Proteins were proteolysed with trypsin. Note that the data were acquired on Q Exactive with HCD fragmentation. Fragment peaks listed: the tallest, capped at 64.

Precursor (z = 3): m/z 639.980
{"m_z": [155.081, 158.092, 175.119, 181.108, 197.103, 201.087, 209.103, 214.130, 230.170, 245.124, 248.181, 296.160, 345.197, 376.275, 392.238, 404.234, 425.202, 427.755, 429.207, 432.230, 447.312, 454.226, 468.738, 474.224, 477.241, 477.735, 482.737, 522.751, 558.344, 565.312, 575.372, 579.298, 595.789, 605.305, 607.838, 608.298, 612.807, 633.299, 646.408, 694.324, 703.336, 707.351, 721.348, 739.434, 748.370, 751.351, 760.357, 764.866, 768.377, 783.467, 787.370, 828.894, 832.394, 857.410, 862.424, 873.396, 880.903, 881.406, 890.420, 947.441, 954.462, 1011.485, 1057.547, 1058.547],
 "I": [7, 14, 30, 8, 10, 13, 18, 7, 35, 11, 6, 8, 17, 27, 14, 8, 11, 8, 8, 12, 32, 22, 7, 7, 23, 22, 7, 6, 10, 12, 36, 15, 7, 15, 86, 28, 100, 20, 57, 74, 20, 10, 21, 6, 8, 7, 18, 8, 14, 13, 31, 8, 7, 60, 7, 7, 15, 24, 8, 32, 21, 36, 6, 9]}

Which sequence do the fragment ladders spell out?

The precursor appears at m/z 639.980 with charge 3+; its neutral mass is 1916.918 Da.

y ladder (C-terminus first), start = water + proton (19.018):
y1 175.119: +156.101 = R
y? 477.241: +302.122 = residues not identified by this step
y? 703.336: +226.095 = possibly E + P
y? 760.357: +57.021 = G
y? 857.410: +97.053 = P
y? 954.462: +97.052 = P
y? 1011.485: +57.023 = G
Delta (MH+ - last y): 906.44 = residues not identified by this step

Series: b; read from: N-terminus; start: a proton (1.007):
b1 345.197: +344.190 = D with the terminal +229.16
b2 432.230: +87.033 = S
b3 579.298: +147.068 = F
b4 694.324: +115.026 = D
b5 751.351: +57.027 = G

Given the precursor mass, the b ion at 751.351 and the y ion at 1011.485 break bonds that are 156.10 apart: R

Reading, N- to C-terminus: (+229.16)-DSFDGRGPPG[226.095][302.122]R (unresolved stretches are given as masses).

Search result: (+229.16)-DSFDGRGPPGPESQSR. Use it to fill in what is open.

Gap 226.095 -> PE (226.095)
Gap 302.122 -> SQS (302.123)
Total: 1916.918 Da calculated, 1916.918 Da from the precursor.

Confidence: very strong, 99%
Assignments:
internal GP	155.08
y1-NH3	158.09
y1	175.12
internal GR	214.13
cleaved tag	230.17
y2-NH3	245.12
b1	345.20
a2	404.23
y8^2	429.21
b2	432.23
b6^2	454.23
b7-NH3^2	474.22
y4	477.24
y9^2	477.74
b7^2	482.74
b8-NH3^2	522.75
b3	579.30
b10^2	608.30
y12^2	612.81
b4	694.32
y6	703.34
b12^2	721.35
b5	751.35
y7	760.36
b13^2	764.87
y15^2	787.37
b14^2	828.89
y8	857.41
b6-NH3	890.42
b7-NH3	947.44
y9	954.46
y10	1011.49